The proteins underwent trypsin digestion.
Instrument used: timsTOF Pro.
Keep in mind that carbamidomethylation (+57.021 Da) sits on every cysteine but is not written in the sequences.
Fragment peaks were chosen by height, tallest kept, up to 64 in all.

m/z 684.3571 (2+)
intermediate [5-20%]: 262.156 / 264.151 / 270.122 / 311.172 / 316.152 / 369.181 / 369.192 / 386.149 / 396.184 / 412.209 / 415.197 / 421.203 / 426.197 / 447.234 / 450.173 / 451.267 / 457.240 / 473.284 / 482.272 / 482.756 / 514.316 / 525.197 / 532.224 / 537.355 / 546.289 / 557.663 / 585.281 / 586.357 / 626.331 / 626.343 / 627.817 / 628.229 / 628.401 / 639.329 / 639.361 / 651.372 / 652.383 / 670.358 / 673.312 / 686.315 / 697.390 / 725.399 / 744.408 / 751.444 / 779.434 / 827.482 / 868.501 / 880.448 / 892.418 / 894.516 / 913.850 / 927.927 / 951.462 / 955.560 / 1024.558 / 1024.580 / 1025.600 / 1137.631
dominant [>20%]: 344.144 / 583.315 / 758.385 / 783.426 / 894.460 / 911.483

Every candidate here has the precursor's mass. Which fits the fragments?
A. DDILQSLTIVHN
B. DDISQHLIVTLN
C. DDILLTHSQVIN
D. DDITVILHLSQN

A, that is, DDILQSLTIVHN. Matches among the b and y ions: 9 for A, 2 for B, 3 for C and 2 for D.

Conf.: confident
Identified fragments: 783.426 y7, 583.315 y5, 894.460 y8-17, 344.144 b3, 911.483 y8, 1024.580 y9, 369.192 y3, 482.272 y4, 585.281 b5, 270.122 y2, 316.152 a3, 451.267 internal-TIVH